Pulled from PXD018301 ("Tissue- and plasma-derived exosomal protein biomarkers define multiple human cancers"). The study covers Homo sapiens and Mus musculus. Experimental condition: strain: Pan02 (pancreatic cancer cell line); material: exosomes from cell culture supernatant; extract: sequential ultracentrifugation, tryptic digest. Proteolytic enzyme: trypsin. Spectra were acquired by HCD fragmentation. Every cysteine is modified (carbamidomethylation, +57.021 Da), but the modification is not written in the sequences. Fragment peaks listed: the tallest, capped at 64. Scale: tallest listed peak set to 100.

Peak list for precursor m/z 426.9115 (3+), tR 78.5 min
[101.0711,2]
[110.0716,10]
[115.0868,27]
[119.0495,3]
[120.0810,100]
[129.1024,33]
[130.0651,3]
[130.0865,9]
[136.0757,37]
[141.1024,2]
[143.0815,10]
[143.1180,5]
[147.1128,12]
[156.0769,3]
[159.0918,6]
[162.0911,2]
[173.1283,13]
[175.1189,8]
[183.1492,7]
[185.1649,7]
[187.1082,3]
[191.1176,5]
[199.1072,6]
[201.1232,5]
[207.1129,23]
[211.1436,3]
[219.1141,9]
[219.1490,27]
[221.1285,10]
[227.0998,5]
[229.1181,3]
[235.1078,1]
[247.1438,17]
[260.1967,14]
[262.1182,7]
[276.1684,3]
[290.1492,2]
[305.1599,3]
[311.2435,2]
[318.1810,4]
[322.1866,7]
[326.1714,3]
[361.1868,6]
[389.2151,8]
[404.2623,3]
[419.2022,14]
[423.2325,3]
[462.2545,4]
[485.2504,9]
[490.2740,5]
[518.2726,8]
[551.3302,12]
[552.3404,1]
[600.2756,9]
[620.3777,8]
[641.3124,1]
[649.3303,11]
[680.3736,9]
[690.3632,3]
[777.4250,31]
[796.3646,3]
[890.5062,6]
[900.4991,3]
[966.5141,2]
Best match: AAFVLPEFTRK
Reliability: very strong, 99%
Molecular formula: C61H95N15O15; Monoisotopic mass: 1277.7132 Da; Precursor mass error: -0.4 ppm; Share of listed intensity explained: 43%; Bond coverage: 8 of 10; Species: Mus musculus; Neutral mass: 1277.713 Da; Stretches of unproven order: T9-R10
What each peak is:
mz,ion
115.0868,a2
120.0810,F immonium
129.1024,y1-H2O
130.0865,y1-NH3
143.0815,b2
147.1128,y1
276.1684,y4^2
290.1492,b3
318.1810,int. AFV
389.2151,b4
404.2623,y3
551.3302,y4
680.3736,y5
777.4250,y6
890.5062,y7